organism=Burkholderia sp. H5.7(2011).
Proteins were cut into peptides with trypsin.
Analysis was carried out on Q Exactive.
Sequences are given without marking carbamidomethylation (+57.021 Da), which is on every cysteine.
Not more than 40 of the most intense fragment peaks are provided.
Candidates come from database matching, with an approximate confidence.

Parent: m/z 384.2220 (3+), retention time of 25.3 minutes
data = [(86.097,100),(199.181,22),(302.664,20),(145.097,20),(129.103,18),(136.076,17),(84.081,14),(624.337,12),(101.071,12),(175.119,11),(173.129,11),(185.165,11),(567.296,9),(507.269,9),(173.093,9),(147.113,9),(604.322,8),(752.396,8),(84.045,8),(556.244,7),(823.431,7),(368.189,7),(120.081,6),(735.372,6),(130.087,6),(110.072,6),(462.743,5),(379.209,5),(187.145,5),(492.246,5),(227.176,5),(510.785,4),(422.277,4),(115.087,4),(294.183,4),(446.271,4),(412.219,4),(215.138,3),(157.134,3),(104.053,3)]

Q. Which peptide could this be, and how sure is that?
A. LLTTQGDKFK
Probability: 99%

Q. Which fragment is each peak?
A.
84.045	Q-NH3 immonium
84.081	K-NH3 immonium
86.097	L/I immonium
101.071	Q immonium
120.081	F immonium
129.103	y1-H2O
130.087	y1-NH3
147.113	y1
199.181	a2
227.176	b2
294.183	y2
412.219	y7^2
422.277	y3
462.743	y8^2
823.431	y7